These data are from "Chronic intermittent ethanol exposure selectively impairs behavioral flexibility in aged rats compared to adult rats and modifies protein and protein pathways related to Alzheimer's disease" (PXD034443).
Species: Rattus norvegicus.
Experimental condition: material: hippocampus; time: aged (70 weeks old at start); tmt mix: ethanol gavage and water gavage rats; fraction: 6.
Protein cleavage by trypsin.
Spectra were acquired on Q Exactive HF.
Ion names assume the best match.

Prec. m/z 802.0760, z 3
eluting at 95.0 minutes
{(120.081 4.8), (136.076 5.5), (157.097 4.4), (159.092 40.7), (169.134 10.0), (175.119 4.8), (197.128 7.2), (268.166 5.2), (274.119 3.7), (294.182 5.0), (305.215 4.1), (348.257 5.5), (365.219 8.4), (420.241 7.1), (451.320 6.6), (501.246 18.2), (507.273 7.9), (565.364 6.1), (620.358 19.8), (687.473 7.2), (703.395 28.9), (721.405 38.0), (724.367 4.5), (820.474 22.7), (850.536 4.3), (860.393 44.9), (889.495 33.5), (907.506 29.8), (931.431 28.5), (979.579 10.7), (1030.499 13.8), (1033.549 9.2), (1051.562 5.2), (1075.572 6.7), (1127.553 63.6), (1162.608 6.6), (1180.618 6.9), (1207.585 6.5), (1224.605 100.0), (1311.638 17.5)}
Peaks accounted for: 1224.605 y10, 1127.553 y9, 860.393 y6, 159.092 W immonium, 721.405 b4, 889.495 b6-18, 907.506 b6, 703.395 b4-18, 931.431 y7, 820.474 b5, 620.358 b3, 501.246 y3, 1311.638 y11, 1030.499 y8, 169.134 int PV-28, 365.219 int PPVA, 507.273 b2, 197.128 int PV, 420.241 b1, 1180.618 b8, 1075.572 b7-18, 1162.608 b8-18, 1207.585 y10-17, 136.076 Y immonium, 268.166 int PVA, 294.182 int PPV, 175.119 y1, 120.081 F immonium, 305.215 intact tag, 274.119 int SW
Peptide candidates:
- [TMTpro]-DSLTVSWSPPVAPFDYYR (0.99)
Mods: a TMTpro tag on the N-terminus; Elemental formula: C107[13C]7H163N23[15N]2O32; Calculated mass: 2403.2072 Da; Precursor mass error: -0.4 ppm; Bond coverage: 14 of 17; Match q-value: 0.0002; Protein: Tenascin-R (Tnr, F1LQ63); Position in protein: 878-895; Residues whose order the peaks leave open: P13-D15